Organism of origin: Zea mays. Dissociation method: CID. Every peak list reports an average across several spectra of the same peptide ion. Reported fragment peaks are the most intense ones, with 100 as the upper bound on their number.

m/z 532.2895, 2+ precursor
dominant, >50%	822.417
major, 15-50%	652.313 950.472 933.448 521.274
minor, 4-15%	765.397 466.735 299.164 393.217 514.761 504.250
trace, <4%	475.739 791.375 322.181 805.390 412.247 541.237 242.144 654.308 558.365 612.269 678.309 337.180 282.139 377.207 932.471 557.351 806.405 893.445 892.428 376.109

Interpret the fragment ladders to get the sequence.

The precursor's neutral mass is 1062.564 Da, given m/z 532.2895 and charge 2+.

y-ion series, C-terminus onward, starting at 19.018 (water plus a proton):
y2 322.181: +303.163 = possibly F + R (order not shown)
y3 393.217: +71.036 = A
y4 521.274: +128.057 = Q
y5 652.313: +131.039 = M
y6 765.397: +113.084 = L/I
y7 822.417: +57.020 = G
y8 950.472: +128.055 = Q
Interval from the last y ion to the full peptide (MH+): 113.10 = L/I

b-ion series, N-terminus onward, starting at 1.007 (a proton):
b2 242.144: +241.137 = possibly L/I + Q (order not shown)
b3 299.164: +57.020 = G
b4 412.247: +113.083 = L/I

Result: LQGLMQA<303.163>, incomplete where a mass is shown. I and L are not distinguished.

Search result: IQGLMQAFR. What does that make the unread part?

303.163: FR, 303.170 by calculation
Its calculated mass is 1062.564 Da, and the precursor gives 1062.564.

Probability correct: 99%
Peak identities: 822.417 y7, 652.313 y5, 950.472 y8, 933.448 y8-NH3, 521.274 y4, 765.397 y6, 299.164 b3, 393.217 y3, 504.250 y4-NH3, 475.739 y8++, 322.181 y2, 805.390 y7-NH3, 412.247 b4, 242.144 b2, 282.139 b3-NH3, 806.405 y7-NH3 iso1